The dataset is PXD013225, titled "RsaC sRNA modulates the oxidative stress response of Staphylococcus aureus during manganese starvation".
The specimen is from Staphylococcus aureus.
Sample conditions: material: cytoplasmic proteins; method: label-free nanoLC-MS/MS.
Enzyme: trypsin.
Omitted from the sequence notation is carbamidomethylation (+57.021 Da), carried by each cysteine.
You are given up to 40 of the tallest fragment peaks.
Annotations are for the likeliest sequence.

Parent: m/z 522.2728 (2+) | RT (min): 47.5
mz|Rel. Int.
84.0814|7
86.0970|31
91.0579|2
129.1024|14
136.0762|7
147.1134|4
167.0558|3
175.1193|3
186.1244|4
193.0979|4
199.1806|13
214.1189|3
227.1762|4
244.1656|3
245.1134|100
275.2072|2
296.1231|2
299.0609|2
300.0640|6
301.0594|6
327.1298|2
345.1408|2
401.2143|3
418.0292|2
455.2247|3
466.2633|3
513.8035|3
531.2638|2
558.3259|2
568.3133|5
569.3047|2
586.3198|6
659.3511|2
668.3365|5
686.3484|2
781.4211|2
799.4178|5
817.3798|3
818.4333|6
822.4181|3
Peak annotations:
m/z 84.0814: imm(K-NH3)
m/z 86.0970: imm(L/I)
m/z 186.1244: a2
m/z 214.1189: b2
m/z 245.1134: y2
m/z 327.1298: int. DQT-H2O
m/z 345.1408: int. DQT
m/z 668.3365: b6-H2O
m/z 686.3484: b6
m/z 781.4211: b7-H2O
m/z 799.4178: b7
Peptide candidates: {"NVKDQTIPE": "90%"}
Modified residues: none; Stretches of unproven order: N1-V2, K3-T6, P8-E9